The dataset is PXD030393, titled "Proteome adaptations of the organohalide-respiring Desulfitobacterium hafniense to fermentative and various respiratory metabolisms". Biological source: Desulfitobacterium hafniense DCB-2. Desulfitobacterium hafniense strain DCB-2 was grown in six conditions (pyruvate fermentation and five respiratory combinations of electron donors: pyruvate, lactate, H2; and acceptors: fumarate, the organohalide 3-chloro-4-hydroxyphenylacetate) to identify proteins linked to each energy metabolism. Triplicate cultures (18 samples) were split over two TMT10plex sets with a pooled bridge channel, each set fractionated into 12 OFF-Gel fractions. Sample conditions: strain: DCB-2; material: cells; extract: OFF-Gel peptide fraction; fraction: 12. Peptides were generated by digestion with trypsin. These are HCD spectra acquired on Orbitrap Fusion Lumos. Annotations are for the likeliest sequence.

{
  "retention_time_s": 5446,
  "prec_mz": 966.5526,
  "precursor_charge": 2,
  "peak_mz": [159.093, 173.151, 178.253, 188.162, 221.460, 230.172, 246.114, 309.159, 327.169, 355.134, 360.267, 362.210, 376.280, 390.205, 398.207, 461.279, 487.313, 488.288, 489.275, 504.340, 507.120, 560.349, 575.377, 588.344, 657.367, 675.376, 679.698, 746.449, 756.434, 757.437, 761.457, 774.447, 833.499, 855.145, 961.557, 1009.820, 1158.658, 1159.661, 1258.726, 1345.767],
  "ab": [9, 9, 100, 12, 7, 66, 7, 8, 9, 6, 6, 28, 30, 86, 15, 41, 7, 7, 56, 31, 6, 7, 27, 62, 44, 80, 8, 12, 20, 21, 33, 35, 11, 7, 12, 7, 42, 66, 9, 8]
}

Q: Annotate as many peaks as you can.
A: imm W at 159.09, cleaved tag at 230.17, PTQ-H2O internal at 309.16, PTQ internal at 327.17, a1 at 362.21, y1 at 376.28, b1 at 390.21, PTQA internal at 398.21, a2 at 461.28, y2-NH3 at 487.31, b2 at 489.28, y2 at 504.34, a3 at 560.35, y3 at 575.38, b3 at 588.34, b4-H2O at 657.37, b4 at 675.38, a5 at 746.45, b5-H2O at 756.43, y4 at 761.46, b5 at 774.45, y8 at 1158.66

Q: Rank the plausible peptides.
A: [+229.1629]-C[+57.0215]VVSVPTQAWAQK[+229.1629] - 0.99